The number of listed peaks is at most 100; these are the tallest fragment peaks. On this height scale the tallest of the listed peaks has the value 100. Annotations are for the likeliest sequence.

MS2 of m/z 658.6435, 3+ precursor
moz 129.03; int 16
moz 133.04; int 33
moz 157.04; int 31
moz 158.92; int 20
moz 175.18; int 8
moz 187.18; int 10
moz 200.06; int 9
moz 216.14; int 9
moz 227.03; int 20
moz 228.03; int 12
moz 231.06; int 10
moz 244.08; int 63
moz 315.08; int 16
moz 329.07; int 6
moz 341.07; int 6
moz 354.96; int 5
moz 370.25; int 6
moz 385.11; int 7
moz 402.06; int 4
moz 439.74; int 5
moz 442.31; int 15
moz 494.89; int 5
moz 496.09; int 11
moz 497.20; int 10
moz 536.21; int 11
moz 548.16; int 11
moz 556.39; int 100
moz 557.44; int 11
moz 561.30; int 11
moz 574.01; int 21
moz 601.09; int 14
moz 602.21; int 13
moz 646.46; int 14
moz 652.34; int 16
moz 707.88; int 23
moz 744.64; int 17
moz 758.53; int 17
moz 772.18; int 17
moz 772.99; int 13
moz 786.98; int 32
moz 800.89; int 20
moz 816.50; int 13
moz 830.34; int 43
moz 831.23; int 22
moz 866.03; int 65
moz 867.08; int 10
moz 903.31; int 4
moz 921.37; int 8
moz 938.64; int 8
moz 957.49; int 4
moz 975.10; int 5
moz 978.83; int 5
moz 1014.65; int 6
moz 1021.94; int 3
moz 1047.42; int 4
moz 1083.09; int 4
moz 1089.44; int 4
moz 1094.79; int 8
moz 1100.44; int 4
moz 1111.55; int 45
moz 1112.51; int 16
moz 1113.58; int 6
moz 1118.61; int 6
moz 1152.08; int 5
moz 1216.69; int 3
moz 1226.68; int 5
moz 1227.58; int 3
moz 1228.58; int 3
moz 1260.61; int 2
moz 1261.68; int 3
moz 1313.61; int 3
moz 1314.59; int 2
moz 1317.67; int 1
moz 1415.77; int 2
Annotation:
  175.18 y1
  442.31 y4
  957.49 y9
  1014.65 y10
  1111.55 y11
  556.39 y11(2+)
  1226.68 y12
  1313.61 y13
  707.88 y14(2+)
  758.53 y15(2+)
  786.98 y16(2+)
  830.34 y17(2+)
  866.03 y18(2+)
  244.08 b2
  315.08 b3
  402.06 b4
  157.04 y1-18
  227.03 b2-17
  385.11 b4-17
  216.14 a2
  1112.51 y11+i
  1227.58 y12+i
  1314.59 y13+i
Putative peptide: DQASGTTSDPGSKNGEPLGR (0.99)
Modifications: none; Calculated mass: 1972.9086 Da; Explained intensity: 52%; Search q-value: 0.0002; Protein match: Membrane-associated phosphatidylinositol transfer protein 2 (Pitpnm2, Q6ZPQ6); Position in protein: 276-295; Order taken from the database: D1-Q2, S12-E16, P17-G19

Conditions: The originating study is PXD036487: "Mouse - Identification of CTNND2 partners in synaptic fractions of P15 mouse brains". Sample organism: Mus musculus. Experimental condition: strain: Swiss; material: brain synaptic membrane fraction; time: postnatal day 15. Proteins were proteolysed with trypsin. For these measurements the instrument was Orbitrap Fusion and fragmentation was done by HCD. Fragment masses are of low resolution, good to about 0.5 m/z.